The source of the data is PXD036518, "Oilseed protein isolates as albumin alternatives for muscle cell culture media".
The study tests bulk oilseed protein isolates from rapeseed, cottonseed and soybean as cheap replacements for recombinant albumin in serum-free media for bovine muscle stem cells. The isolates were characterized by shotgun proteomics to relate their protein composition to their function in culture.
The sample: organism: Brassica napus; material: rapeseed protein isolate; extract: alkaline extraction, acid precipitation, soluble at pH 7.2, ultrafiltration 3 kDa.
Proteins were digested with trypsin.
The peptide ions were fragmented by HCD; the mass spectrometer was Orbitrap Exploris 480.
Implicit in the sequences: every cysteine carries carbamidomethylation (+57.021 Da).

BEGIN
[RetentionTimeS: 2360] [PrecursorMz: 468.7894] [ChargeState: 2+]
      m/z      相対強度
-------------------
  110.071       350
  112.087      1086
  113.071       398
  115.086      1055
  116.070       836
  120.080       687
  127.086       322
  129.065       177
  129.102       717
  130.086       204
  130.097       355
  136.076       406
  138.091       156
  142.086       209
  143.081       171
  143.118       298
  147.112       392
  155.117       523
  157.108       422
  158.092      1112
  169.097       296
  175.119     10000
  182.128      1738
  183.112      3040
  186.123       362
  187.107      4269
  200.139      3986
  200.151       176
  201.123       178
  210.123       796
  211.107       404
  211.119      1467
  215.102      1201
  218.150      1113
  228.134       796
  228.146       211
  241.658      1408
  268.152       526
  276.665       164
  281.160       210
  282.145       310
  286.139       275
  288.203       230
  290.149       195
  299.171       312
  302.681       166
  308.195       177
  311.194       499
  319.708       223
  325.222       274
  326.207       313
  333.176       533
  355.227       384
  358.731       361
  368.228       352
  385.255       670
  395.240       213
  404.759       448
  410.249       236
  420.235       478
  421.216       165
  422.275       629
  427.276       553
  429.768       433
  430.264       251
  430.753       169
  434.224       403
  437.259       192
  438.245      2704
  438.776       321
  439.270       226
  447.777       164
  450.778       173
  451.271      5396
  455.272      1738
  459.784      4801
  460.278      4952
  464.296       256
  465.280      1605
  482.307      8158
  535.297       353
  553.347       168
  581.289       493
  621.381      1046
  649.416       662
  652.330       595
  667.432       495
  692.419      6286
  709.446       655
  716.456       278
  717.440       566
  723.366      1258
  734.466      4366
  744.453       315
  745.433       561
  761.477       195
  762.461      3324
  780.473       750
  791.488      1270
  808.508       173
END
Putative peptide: QVARPPIR - tentative or QVARPPLR - tentative
Peak annotations, taking the likeliest candidate: 175.119 (y1), 288.203 (y2), 385.255 (y3), 482.307 (y4), 241.658 (y4^2), 319.708 (y5^2), 709.446 (y6), 355.227 (y6^2), 808.508 (y7), 404.759 (y7^2), 228.134 (b2), 299.171 (b3), 455.272 (b4), 276.665 (b5^2), 762.461 (b7), 157.108 (y1-H2O), 158.092 (y1-NH3), 368.228 (y3-NH3), 464.296 (y4-H2O), 465.280 (y4-NH3), 621.381 (y5-NH3), 311.194 (y5-NH3^2), 692.419 (y6-NH3), 791.488 (y7-NH3), 210.123 (b2-H2O), 211.107 (b2-NH3), 281.160 (b3-H2O), 282.145 (b3-NH3), 437.259 (b4-H2O), 438.245 (b4-NH3), 535.297 (b5-NH3), 268.152 (b5-NH3^2), 744.453 (b7-H2O), 745.433 (b7-NH3), 200.139 (a2), 427.276 (a4), 734.466 (a7), 459.784 (precursor-H2O^2), 460.278 (precursor-NH3^2), 200.151 (int. AR-CO), 228.146 (int. AR), 308.195 (int. PPI), 112.087 (R-NH3 immonium)